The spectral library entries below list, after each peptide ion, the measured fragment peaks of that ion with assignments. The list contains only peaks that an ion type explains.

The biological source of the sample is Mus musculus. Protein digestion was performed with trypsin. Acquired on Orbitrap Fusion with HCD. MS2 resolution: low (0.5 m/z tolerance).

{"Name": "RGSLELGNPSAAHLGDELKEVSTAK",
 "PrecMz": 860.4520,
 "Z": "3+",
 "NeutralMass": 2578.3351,
 "peaks": {"129.10": [16, "a1+ or y1-H2O+"],"147.12": [18, "y1+"],"218.10": [10, "y2+"],"319.16": [9, "y3+"],"406.18": [19, "y4+"],"505.38": [12, "y5+"],"634.36": [14, "y6+"],"645.97": [90, "b13++"],"702.49": [63, "b14++"],"714.04": [45, "y13++"],"730.97": [23, "b15++"],"788.50": [27, "b16++"],"827.52": [33, "b8+"],"853.18": [29, "b17++"],"854.68": [100, "p-H2O+++"],"909.77": [32, "b18++"],"973.90": [24, "b19++"],"1004.57": [15, "y9+"],"1038.25": [25, "b20++"],"1082.56": [15, "b11+"],"1087.87": [24, "b21++"],"1153.57": [58, "b12+"],"1154.59": [37, "b12+ M+1"],"1176.62": [63, "y11+"],"1177.61": [39, "y11+ M+1"],"1216.99": [17, "b24++"],"1289.68": [28, "y12+"],"1290.65": [29, "b13+"],"1291.61": [9, "b13+ M+1"]}}
Probability: 99%